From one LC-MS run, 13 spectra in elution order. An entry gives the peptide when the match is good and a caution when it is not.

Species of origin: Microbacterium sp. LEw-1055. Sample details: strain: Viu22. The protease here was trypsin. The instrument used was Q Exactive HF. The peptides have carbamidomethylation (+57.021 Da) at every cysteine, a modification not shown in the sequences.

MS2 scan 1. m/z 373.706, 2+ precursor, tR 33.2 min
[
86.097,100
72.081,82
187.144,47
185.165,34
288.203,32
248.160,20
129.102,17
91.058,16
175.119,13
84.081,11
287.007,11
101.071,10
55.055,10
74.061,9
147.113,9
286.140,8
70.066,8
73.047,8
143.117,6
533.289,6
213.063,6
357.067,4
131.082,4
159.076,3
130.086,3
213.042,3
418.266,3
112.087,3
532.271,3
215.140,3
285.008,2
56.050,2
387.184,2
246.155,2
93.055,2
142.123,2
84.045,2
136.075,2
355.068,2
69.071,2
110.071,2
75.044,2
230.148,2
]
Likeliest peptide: none found

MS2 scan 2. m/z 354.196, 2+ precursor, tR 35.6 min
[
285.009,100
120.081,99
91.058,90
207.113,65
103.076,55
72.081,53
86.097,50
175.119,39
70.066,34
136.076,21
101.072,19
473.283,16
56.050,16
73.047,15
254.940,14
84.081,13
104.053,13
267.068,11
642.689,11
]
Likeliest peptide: unassigned

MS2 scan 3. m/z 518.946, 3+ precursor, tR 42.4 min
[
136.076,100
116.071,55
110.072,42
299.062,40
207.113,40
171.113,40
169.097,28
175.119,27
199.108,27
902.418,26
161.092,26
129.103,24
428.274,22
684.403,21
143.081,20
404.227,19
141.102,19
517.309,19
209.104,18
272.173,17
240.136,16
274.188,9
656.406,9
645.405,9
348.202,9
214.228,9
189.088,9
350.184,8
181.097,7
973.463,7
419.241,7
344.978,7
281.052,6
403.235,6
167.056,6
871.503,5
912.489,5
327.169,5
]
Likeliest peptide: unidentified
A peptide near this m/z would explain some peaks: LRLETAPEKLTQR, 3+, precursor 518.97. Ions: y(1) 175.119 | y(3) 404.227 | y(4) 517.309 | y(5) 645.405 | b(6) 684.403 | y(7) 871.503

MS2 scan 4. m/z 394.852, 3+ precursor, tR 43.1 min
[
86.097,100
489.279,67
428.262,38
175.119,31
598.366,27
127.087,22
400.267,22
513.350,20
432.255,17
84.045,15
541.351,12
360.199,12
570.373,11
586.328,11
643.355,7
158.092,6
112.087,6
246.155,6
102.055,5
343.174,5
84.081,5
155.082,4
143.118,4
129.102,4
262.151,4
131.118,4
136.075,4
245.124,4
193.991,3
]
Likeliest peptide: none found
A peptide near this m/z would explain some peaks: RLSALGPGGLSR, 3+, precursor 395.23. Ions: y(1) 175.119 | y(2) 262.151 | b(4) 428.262 | y(4) 432.255 | y(5) 489.279 | y(6) 586.328 | b(6) 598.366 | y(7) 643.355

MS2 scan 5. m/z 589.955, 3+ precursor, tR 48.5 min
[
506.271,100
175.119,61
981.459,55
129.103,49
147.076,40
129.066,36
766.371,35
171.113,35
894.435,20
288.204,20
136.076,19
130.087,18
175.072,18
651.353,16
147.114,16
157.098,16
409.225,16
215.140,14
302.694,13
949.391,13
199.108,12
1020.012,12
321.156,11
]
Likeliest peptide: SSDTETRGDVTLPAYR
How sure: fairly confident
Also possible: none in contention
Modified residues: none | Formula: C73H118N22O29 | Monoisotopic mass: 1766.8435 Da | Intensity explained: 45% | Backbone bonds with an ion: 5 of 15 | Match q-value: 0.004 | Order not shown by the fragments: D3-D9, V10-L12, A14-Y15
Fragment annotation: immonium Y 136.076 | a(2) 147.076 | b(2) 175.072 | y(1) 175.119 | int(TL) 215.140 | y(2)-NH3 321.156 | y(3) 409.225 | y(4) 506.271 | b(9) 949.391

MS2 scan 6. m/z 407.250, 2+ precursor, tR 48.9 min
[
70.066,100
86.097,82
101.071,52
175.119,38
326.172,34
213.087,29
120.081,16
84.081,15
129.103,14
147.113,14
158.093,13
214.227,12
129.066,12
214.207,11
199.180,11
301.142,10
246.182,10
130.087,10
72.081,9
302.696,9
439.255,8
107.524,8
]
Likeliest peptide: unknown

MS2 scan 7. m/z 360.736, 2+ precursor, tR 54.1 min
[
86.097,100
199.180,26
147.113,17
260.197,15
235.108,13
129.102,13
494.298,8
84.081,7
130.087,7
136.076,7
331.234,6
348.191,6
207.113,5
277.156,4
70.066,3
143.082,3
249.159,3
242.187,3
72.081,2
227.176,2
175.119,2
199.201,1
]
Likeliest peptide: no peptide assigned

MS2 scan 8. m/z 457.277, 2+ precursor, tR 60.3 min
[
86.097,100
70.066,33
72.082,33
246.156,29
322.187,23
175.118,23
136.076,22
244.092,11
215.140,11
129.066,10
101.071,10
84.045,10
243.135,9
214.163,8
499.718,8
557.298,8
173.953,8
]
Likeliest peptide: GADLVLVAR
How sure: tentative
Also possible: none in contention
Fragment annotation: immonium V 72.082 | immonium L/I 86.097 | a(2) 101.071 | b(2) 129.066 | y(1) 175.118 | b(3) 244.092 | y(2) 246.156

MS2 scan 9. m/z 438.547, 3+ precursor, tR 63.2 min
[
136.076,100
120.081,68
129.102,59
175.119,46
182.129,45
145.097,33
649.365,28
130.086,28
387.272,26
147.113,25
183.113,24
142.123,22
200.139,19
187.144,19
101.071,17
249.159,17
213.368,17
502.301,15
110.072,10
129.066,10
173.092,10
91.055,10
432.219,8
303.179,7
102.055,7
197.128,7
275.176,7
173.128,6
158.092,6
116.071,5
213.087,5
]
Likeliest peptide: not identified

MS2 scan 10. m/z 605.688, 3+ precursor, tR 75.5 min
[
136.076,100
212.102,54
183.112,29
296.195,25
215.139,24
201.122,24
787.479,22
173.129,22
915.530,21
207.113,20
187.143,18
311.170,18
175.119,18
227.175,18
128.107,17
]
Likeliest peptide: VTLLYPNVQGVSQLKR
How sure: fairly confident
Also possible: none in contention
Modified residues: none | Formula: C82H139N23O23 | Monoisotopic mass: 1814.0414 Da | Intensity explained: 91% | Backbone bonds with an ion: 4 of 15 | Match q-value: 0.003 | Protein match: DNA polymerase I (polA, A0A4Y3QL70) | Order not shown by the fragments: V1-T2, L3-V8, G10-K15
Fragment annotation: immonium Y 136.076 | a(2) 173.129 | y(1) 175.119 | b(2)-H2O 183.112 | int(TL-CO) 187.143 | b(2) 201.122 | int(PN) 212.102 | int(TL) 215.139 | int(LL) 227.175 | b(3)-H2O 296.195 | int(PNV) 311.170 | y(7) 787.479 | y(8) 915.530

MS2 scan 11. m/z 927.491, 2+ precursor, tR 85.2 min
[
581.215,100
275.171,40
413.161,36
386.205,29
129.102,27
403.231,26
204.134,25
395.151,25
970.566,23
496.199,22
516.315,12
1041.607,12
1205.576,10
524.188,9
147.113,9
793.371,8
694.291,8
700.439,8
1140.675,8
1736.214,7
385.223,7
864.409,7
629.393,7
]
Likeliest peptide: no peptide assigned

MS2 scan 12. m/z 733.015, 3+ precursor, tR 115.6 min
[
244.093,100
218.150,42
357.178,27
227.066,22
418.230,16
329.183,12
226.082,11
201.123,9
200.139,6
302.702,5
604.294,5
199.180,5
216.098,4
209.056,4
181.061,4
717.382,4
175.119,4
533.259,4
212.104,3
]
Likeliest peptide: no peptide assigned

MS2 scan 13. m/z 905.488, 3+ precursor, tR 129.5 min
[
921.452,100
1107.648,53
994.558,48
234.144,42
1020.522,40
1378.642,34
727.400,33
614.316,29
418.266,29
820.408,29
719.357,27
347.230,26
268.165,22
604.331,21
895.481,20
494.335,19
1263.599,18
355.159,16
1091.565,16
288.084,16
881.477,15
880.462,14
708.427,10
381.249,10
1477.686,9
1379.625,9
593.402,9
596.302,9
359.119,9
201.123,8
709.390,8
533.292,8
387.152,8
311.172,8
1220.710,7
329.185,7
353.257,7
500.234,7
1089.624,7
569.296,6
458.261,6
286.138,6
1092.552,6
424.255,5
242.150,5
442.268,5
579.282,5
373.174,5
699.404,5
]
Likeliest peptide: unidentified